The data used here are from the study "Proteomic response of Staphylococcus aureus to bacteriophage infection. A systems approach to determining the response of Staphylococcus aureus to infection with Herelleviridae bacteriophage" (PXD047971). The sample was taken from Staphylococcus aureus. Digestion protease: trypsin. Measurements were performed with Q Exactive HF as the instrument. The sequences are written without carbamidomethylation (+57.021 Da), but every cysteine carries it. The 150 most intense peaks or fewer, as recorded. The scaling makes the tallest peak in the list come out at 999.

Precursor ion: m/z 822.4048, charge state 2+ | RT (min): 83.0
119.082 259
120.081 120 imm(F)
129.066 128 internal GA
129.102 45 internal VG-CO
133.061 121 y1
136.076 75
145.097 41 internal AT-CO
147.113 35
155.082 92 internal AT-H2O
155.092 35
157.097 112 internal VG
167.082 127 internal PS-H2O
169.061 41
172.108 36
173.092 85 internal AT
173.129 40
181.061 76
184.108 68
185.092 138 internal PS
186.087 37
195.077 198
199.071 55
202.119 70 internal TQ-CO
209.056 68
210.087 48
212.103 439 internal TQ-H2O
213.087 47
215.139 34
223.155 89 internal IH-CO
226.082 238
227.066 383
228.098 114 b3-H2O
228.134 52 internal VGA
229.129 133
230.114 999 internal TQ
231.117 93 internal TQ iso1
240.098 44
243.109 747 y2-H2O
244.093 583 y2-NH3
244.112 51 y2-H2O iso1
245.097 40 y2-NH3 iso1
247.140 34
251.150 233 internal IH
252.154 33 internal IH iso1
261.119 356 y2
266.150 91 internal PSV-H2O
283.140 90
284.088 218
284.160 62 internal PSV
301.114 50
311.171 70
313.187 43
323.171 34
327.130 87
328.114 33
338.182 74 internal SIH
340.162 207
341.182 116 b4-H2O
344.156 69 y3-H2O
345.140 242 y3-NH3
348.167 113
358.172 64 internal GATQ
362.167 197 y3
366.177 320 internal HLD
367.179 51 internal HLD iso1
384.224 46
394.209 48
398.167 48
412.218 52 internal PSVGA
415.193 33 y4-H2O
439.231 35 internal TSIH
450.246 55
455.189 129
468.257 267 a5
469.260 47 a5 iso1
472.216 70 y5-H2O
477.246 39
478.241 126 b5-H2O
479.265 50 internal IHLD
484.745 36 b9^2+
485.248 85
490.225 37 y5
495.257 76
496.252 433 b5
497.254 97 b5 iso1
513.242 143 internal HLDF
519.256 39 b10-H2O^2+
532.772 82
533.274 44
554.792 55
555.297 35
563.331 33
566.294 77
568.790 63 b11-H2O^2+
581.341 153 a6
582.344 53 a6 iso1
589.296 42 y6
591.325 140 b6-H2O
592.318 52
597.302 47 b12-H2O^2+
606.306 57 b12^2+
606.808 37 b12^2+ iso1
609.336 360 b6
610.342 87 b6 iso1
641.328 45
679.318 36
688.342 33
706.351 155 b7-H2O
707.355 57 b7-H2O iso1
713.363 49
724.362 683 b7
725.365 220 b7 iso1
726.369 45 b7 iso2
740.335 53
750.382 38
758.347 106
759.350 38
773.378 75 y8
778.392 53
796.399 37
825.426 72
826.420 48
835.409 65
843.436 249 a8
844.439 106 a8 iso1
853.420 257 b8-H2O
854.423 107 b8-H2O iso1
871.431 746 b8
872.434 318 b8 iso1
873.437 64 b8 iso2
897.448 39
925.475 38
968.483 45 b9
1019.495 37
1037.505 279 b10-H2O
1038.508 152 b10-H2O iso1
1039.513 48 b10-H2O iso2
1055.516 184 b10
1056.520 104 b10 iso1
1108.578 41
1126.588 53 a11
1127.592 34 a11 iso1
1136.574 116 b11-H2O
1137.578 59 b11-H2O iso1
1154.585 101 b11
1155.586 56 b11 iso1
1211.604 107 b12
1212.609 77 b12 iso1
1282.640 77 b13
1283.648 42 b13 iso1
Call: GTSIHLDFPSVGATQN
Confidence in the match: almost certain, 99%
Alternatives: none
Modifications: none
Chemical formula: C71H110N20O25
Theoretical neutral mass: 1642.7951 Da
Error: -0.0 ppm
Backbone bonds with an ion: 11 of 15
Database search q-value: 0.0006
Protein match: UDP-N-acetylglucosamine 1-carboxyvinyltransferase 1 (murA1, Q931H5)
Protein's organism: Staphylococcus aureus
Neutral mass: 1642.795 Da